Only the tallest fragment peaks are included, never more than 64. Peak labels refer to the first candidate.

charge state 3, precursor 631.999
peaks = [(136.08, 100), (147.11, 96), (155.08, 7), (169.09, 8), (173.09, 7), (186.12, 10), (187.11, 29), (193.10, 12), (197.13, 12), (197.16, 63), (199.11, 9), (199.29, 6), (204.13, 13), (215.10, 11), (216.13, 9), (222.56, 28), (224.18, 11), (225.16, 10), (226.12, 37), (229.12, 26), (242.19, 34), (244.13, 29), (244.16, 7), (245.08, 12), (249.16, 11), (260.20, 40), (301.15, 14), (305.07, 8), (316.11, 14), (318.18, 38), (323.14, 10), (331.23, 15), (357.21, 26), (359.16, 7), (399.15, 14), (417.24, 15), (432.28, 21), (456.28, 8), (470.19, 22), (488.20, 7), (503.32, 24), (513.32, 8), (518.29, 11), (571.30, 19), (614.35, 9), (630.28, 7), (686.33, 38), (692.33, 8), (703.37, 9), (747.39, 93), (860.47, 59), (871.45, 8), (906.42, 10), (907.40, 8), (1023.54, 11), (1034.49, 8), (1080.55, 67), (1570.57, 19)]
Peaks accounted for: y1 (147.11), y2 (260.20), y3 (331.23), y4 (432.28), y5 (503.32), y7 (747.39), y8 (860.47), y9 (1023.54), y10 (1080.55), b2 (242.19), b3 (357.21), b4 (456.28), b5 (571.30), b6 (686.33), b8 (871.45), y6-H2O (614.35), b2-H2O (224.18), b2-NH3 (225.16), int AT-H2O (155.08), int AT (173.09), int KG (186.12), int DV-CO (187.11), int DV (215.10), int DK-CO (216.13), int LD (229.12), int DK (244.13), int DE (245.08), int DKG (301.15), int DEA (316.11), int DDK (359.16), Imm-Y (136.08)
Proposed peptide: KLDVDDKGYIDEATAIK 99%
Modified residues: none
Chemical formula: C83H136N20O30
Monoisotopic mass: 1892.9731 Da
Matched intensity: 68%
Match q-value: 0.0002
Taxon: Verticillium dahliae

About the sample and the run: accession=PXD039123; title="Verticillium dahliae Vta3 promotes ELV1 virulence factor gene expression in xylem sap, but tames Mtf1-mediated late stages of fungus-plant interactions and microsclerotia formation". The analysed material came from Verticillium dahliae JR2. Conditions of this sample: strain: JR2; material: mycelium; medium: potato dextrose medium; time: 5 days growth; extract: GFP-Trap pull-down eluate. Proteins were cut into peptides with trypsin. Acquisition instrument: Q Exactive HF. Peaks come from MaxQuant's processed lists, in which most multiply charged fragments are given as 1+.